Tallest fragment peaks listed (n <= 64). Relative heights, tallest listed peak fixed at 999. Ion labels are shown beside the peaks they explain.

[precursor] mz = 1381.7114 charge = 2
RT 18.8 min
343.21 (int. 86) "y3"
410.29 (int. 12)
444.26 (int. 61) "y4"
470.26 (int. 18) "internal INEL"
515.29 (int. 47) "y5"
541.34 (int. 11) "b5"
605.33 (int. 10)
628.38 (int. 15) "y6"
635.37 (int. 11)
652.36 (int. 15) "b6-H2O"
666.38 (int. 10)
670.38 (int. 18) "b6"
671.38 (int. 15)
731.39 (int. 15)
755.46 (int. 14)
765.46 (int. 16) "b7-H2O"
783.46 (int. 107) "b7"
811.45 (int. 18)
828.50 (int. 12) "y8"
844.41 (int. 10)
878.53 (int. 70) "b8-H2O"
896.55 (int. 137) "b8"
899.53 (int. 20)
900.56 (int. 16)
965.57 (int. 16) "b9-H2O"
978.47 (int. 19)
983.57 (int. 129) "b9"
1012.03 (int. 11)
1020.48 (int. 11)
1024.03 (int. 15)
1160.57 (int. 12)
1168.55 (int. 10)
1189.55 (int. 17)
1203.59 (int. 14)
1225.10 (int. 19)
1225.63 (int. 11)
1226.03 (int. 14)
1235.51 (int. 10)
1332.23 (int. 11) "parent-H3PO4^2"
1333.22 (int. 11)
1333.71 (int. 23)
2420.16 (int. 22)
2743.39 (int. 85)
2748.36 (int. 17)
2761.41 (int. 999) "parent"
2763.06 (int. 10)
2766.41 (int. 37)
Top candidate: VLTINELISPNLDT[Phospho]ESNSLLATPAR picked at isotope +1 [30%]; else VLTINELISPNLDTES[Phospho]NSLLATPAR picked at isotope +1 [20%]; else VLTINELISPNLDT[Phospho]ESN[Deamidated]SLLATPAR [15%]; else VLTINELISPN[Deamidated]LDT[Phospho]ESNSLLATPAR [15%]
Source protein: Protein SRL3 (SRL3, P36167)
Location: 19-43
Observed mass: 2761.408 Da (M+1 peak)

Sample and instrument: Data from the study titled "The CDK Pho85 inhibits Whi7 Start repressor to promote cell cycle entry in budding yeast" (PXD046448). Species of origin: Saccharomyces cerevisiae. Experimental condition: genotype: wild type. Proteolysis was carried out with trypsin.